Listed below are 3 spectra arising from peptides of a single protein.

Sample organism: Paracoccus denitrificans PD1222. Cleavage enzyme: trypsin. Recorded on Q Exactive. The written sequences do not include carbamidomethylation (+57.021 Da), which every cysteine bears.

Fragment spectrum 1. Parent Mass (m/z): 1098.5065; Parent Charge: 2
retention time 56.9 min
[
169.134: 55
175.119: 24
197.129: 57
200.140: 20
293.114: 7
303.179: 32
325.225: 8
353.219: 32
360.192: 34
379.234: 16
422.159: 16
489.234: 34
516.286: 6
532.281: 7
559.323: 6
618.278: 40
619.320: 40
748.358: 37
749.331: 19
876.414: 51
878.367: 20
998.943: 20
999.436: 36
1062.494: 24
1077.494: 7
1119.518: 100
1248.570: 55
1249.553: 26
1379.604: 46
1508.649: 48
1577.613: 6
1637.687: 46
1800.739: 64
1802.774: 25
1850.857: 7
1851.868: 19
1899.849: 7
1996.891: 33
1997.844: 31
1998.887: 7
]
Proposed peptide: AKPVYEEMEGWQESTQGAR 99%
Peaks accounted for: internal PV-CO (169.134); y1 (175.119); internal PV (197.129); b2 (200.140); internal YE (293.114); y3 (303.179); internal KPV (325.225); internal PVY (360.192); b4-NH3 (379.234); internal YEE (422.159); internal PVYE (489.234); y5 (532.281); b5 (559.323); internal PVYEE (618.278); y6 (619.320); y7 (748.358); y8 (876.414); y17++ (998.943); y17++ 13C (999.436); y9 (1062.494); b9 (1077.494); y10 (1119.518); y11 (1248.570); y12 (1379.604); y13 (1508.649); y14 (1637.687); y15 (1800.739); y16 (1899.849); y17 (1996.891)

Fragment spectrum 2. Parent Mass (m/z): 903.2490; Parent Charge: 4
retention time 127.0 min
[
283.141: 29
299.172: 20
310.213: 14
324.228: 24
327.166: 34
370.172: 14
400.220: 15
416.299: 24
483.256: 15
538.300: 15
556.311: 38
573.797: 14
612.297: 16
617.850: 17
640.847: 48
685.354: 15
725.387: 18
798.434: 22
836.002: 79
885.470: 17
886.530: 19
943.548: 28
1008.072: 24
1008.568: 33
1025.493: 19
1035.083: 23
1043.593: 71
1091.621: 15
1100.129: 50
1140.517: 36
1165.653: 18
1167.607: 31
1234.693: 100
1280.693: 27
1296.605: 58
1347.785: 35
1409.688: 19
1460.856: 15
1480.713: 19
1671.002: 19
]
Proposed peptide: LSAQGVEISPANLMIAENTPLILPLHQDLDKLR 99%
Peaks accounted for: internal PAN (283.141); internal ANL (299.172); internal PLI (324.228); internal SPAN (370.172); b4 (400.220); y3 (416.299); b6-H2O (538.300); b6 (556.311); y10++ (617.850); b7 (685.354); b8 (798.434); y14++ (836.002); b9 (885.470); y15++ (886.530); y16++ (943.548); y17++ (1008.072); y17++ 13C (1008.568); y18-NH3++ (1035.083); y18++ (1043.593); y19-NH3++ (1091.621); y19++ (1100.129); y20++ (1165.653); b12 (1167.607); y10 (1234.693); b13 (1280.693); y11 (1347.785); y12 (1460.856); y14 (1671.002)
Apparently also in the isolation window: GTSVPVLADGSQAAVHMPVDLSALGVDFYCITGHK (4+, m/z 903.95): y8 (1025.493); y9 (1140.517); y11 (1296.605); y12 (1409.688)

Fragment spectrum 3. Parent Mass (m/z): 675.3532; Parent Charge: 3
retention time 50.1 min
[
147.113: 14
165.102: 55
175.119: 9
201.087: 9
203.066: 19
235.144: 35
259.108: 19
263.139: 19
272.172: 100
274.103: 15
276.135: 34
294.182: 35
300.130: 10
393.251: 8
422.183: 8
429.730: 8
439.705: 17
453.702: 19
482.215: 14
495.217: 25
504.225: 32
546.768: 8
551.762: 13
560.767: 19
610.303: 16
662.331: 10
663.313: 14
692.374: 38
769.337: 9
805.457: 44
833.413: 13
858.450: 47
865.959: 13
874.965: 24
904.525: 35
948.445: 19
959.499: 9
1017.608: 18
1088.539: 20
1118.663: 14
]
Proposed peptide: FQGGHNAGHTLVIGNQVFK 99%
Peaks accounted for: y1 (147.113); b2-NH3 (259.108); b2 (276.135); y2 (294.182); internal GNQ (300.130); y3 (393.251); b9++ (453.702); b10-H2O++ (495.217); b10++ (504.225); b11-H2O++ (551.762); b11++ (560.767); b12++ (610.303); y6 (692.374); b8 (769.337); y7 (805.457); y17-H2O++ (865.959); y17++ (874.965); y8 (904.525); y9 (1017.608); y10 (1118.663)
Apparently also in the isolation window: SDAEDGLEFDPR (2+, m/z 675.79): y1 (175.119); b2 (203.066); y2 (272.172); b3 (274.103); y5 (663.313); y7 (833.413); y8 (948.445)

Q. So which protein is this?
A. Adenylosuccinate synthetase (purA, A1AZM1).

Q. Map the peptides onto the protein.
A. FQGGHNAGHTLVIGNQVFK (33-51), LSAQGVEISPANLMIAENTPLILPLHQDLDKLR (86-118), AKPVYEEMEGWQESTQGAR (367-385).

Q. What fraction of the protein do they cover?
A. 71 of 430 amino acid residues (17%).